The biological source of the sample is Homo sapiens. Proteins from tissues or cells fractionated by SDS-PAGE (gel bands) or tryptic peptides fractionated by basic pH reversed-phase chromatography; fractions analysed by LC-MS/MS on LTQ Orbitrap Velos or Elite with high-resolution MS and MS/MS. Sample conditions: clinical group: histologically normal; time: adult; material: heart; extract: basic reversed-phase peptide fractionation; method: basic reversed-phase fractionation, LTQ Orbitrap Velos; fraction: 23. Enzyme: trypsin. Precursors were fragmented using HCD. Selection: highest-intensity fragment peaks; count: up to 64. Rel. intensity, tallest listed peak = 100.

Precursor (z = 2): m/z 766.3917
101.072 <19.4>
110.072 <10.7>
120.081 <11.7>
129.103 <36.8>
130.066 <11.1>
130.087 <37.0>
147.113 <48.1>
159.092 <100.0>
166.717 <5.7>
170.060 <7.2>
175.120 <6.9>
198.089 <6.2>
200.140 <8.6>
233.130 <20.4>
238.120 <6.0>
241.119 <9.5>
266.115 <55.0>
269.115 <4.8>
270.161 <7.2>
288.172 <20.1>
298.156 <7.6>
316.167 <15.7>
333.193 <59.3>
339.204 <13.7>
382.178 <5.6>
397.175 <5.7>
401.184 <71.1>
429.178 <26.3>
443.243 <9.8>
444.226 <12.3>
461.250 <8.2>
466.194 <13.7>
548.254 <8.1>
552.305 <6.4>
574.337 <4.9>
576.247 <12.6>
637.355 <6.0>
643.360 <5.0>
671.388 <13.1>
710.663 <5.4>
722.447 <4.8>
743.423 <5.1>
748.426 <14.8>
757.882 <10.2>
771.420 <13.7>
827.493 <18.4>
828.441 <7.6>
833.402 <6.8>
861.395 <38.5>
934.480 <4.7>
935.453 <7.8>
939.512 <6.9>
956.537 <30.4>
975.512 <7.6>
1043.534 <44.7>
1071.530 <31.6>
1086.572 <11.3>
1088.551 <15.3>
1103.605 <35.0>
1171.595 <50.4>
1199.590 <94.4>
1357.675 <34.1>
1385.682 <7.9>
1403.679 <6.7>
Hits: {"[-17.0265]-QGPYFERPLQWK": "99%"}
Theoretical neutral mass: 1530.7619 Da
Mass error: +4.5 ppm
Share of listed intensity explained: 76%
Source protein: Myomesin-3 (MYOM3, Q5VTT5)
Observed mass: 1530.769 Da
Fragment ions: imm. W at 159.092, b10 at 1199.590, a4 at 401.184, y2 at 333.193, b3 at 266.115, a10 at 1171.595, y1 at 147.113, a9 at 1043.534, b7 at 861.395, y1-NH3 at 130.087, y1-H2O at 129.103, y8 at 1103.605, b9 at 1071.530, y7 at 956.537, b4 at 429.178, imm. Q at 101.072, y6 at 827.493, y2-NH3 at 316.167, internal PLQ at 339.204, y5 at 671.388, b5 at 576.247, y3-NH3 at 444.226, imm. F at 120.081, y8-NH3 at 1086.572, parent-NH3²⁺ at 757.882, y3-H2O at 443.243, y3 at 461.250, a5 at 548.254, y7-NH3 at 939.512, a7 at 833.402, y8²⁺ at 552.305, a3 at 238.120, y4 at 574.337